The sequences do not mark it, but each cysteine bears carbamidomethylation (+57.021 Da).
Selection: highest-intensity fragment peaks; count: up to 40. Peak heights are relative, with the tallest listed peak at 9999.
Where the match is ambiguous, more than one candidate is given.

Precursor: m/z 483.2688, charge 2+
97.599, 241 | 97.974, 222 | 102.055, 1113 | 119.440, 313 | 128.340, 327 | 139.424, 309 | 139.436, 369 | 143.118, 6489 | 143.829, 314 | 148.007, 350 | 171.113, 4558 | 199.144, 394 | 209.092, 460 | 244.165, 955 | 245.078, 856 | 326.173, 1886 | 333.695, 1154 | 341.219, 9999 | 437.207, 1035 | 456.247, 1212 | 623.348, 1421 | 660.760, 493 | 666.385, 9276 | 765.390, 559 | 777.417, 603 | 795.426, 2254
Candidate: GLEPIDPPK [99%]
Molecular formula: C44H72N10O14 | Monoisotopic mass: 964.5229 Da | Intensity explained: 84% | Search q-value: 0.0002 | Organism: Ferrimicrobium acidiphilum
Peaks accounted for:
ion	m/z
E immonium	102.055
a2	143.118
b2	171.113
y2	244.165
internal PID	326.173
y6^2	333.695
y3	341.219
y4	456.247
y6	666.385
y7-H2O	777.417
y7	795.426

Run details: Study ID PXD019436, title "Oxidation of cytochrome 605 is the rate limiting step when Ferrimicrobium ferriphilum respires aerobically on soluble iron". The sample analysed here came from Ferrimicrobium acidiphilum DSM 19497. Recorded for this sample: strain: DSM 19497; material: cells. The peptides result from digestion with trypsin. Fragmentation by HCD; spectra measured on Orbitrap Fusion.